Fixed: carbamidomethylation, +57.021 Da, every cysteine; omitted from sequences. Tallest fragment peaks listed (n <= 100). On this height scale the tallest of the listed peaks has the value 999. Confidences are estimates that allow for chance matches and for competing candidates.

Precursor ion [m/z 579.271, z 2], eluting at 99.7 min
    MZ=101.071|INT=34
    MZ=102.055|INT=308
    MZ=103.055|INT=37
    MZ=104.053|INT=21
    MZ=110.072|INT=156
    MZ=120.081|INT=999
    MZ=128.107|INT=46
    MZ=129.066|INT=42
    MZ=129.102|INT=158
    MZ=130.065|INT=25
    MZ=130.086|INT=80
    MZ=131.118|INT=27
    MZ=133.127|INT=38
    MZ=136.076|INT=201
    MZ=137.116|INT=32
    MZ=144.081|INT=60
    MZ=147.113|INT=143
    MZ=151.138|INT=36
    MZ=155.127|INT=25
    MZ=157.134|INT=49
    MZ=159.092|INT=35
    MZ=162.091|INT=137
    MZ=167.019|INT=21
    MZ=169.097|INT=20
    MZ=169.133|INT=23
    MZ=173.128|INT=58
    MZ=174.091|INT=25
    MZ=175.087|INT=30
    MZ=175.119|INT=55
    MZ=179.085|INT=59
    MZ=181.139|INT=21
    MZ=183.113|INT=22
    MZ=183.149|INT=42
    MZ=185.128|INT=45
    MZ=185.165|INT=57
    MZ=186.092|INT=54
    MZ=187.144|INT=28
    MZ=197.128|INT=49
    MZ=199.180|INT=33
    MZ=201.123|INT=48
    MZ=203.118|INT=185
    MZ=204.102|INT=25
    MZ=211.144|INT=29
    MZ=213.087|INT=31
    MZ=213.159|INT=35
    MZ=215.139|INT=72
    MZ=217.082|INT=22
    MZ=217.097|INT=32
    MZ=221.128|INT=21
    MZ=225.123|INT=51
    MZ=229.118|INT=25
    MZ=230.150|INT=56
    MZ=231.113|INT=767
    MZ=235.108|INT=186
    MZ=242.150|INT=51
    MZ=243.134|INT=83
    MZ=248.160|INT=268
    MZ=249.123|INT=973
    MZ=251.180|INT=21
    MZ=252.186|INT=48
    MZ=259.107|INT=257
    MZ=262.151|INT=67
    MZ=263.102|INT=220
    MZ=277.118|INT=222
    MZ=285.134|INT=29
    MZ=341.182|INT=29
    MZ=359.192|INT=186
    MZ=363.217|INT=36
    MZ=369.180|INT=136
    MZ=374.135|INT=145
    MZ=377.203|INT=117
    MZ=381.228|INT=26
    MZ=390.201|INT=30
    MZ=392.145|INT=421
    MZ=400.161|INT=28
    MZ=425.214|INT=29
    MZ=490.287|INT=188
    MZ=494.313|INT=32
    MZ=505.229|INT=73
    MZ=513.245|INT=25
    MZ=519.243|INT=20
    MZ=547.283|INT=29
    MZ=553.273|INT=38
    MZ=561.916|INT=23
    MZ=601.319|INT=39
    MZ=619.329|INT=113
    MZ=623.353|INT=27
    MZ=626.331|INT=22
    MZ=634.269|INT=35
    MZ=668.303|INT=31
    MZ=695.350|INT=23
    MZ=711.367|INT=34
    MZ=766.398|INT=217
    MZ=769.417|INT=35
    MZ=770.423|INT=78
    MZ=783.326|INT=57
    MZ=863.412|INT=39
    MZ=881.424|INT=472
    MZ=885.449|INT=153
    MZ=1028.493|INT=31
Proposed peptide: (ac)-SFDFEIETK
Confidence: almost certain, 99%
PTMs: acetylation on the N-terminus; Matched intensity: 61%; Cleavages seen: 8 of 8; Protein: FACT complex subunit SSRP1 (SSRP1, Q08945); Residues: 388-396; Residues the ladder does not order: none
Labelled peaks:
a1: 102.055
immonium F: 120.081
y1-H2O: 129.102
y1-NH3: 130.086
y1: 147.113
int EI-CO: 215.139
int EI-H2O: 225.123
y2-H2O: 230.150
int FD-CO: 235.108
int EI: 243.134
y2: 248.160
a2: 249.123
b2-H2O: 259.107
int FD: 263.102
b2: 277.118
y3-H2O: 359.192
b3-H2O: 374.135
y3: 377.203
int FEI: 390.201
b3: 392.145
y4: 490.287
int DFEI: 505.229
int FEIE: 519.243
y5-H2O: 601.319
y5: 619.329
y6: 766.398
y7-H2O: 863.412
y7: 881.424
y8: 1028.493

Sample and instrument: The sample was obtained from Homo sapiens. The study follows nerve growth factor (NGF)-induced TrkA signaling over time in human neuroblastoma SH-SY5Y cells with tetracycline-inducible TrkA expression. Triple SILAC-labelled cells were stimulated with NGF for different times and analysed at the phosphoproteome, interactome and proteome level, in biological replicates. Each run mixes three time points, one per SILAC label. Sample details: strain: SH-SY5Y; material: cells; genotype: tetracycline-inducible TrkA expression, induced; treatment: NGF, unstimulated control (SILAC mix); method: Q Exactive, triple SILAC labelling; extract: whole proteome, fractionated; silac time points: 0, 24, 48 h; fraction: F4. The enzyme used for digestion was trypsin. MS2 fragmentation method: HCD.